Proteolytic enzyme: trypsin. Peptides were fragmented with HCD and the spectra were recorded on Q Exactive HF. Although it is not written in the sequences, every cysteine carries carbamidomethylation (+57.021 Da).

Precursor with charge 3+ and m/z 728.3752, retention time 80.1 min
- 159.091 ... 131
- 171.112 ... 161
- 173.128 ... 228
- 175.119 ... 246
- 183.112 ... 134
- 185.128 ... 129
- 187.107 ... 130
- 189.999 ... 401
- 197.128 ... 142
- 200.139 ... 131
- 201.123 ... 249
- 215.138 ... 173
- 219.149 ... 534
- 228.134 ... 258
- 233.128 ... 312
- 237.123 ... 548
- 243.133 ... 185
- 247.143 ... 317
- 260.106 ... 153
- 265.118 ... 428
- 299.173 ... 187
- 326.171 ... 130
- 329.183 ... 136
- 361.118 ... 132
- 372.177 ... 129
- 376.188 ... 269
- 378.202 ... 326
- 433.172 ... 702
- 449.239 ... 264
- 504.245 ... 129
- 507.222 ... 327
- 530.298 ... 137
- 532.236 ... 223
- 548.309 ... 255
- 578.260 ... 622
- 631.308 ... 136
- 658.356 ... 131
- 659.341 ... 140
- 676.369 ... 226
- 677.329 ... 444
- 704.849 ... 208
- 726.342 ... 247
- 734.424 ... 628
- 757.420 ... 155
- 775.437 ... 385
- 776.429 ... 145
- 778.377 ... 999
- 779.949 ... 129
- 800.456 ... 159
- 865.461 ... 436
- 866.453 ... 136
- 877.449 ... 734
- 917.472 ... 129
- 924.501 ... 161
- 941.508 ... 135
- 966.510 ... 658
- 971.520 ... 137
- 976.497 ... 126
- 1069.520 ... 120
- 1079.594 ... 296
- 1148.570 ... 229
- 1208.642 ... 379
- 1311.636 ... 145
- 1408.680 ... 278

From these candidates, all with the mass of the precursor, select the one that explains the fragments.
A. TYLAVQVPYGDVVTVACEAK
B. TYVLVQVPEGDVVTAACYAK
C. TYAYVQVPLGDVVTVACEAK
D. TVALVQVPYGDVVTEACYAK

A. How many b and y ions match? 15 for A, 1 for B, 10 for C and 2 for D.

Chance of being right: 99%
Fragment assignments: 778.38 -> y7 | 877.45 -> y8 | 433.17 -> PYGD internal | 578.26 -> y5 | 237.12 -> a2 | 677.33 -> y6 | 265.12 -> b2 | 775.44 -> b7 | 507.22 -> y4 | 378.20 -> b3 | 1408.68 -> y13 | 449.24 -> b4 | 228.13 -> VQ internal | 548.31 -> b5 | 201.12 -> y2-NH3 | 1148.57 -> y11 | 676.37 -> b6 | 704.85 -> y13²⁺ | 299.17 -> AVQ internal | 171.11 -> AV internal | 757.42 -> b7-H2O | 1311.64 -> y12 | 197.13 -> VP internal | 659.34 -> b6-NH3 | 530.30 -> b5-H2O | 631.31 -> PYGDVV internal | 329.18 -> y3-H2O | 361.12 -> ACE internal | 200.14 -> y2-H2O | 658.36 -> b6-H2O | 185.13 -> LA internal